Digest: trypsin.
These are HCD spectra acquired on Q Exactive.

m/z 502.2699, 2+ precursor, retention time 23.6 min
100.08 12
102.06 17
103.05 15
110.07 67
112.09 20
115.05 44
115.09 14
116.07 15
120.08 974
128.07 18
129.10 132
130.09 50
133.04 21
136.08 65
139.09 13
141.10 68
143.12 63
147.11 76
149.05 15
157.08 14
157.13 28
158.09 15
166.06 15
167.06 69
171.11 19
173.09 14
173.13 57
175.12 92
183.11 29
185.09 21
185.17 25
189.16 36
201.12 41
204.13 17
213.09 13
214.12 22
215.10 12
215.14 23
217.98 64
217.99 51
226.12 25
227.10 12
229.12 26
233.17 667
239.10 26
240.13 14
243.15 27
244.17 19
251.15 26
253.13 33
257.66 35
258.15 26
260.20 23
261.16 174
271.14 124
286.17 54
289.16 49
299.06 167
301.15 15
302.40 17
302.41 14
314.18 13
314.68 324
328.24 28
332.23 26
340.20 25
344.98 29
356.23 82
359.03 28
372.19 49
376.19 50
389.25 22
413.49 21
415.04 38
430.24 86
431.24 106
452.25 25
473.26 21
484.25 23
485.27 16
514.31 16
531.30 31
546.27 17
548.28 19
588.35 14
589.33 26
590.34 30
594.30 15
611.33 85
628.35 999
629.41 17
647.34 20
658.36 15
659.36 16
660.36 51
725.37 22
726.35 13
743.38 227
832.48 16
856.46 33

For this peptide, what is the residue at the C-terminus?
The residue is arginine (R).

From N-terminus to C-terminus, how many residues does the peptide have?
The peptide has 7 residues.

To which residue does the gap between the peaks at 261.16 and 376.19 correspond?
Here the gap is 115.03, a match for aspartate (D) with its residue mass of 115.03.

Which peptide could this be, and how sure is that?
FLDPK[GG]NR
ID confidence: almost certain, 99%

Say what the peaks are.
175.12 y1; 289.16 y2; 531.30 y3; 628.35 y4; 314.68 y4^2+; 743.38 y5; 372.19 y5^2+; 856.46 y6; 261.16 b2; 376.19 b3; 158.09 y1-NH3; 611.33 y4-NH3; 725.37 y5-H2O; 726.35 y5-NH3; 233.17 a2; 185.09 int. DP-CO; 201.12 int. LD-CO; 213.09 int. DP; 229.12 int. LD; 340.20 int. PK[GG]; 112.09 immonium R-NH3; 120.08 immonium F

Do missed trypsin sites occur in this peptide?
No, none.

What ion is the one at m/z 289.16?
m/z 289.16 is assigned as y2, that is, the last 2 residues (NR), charge 1+.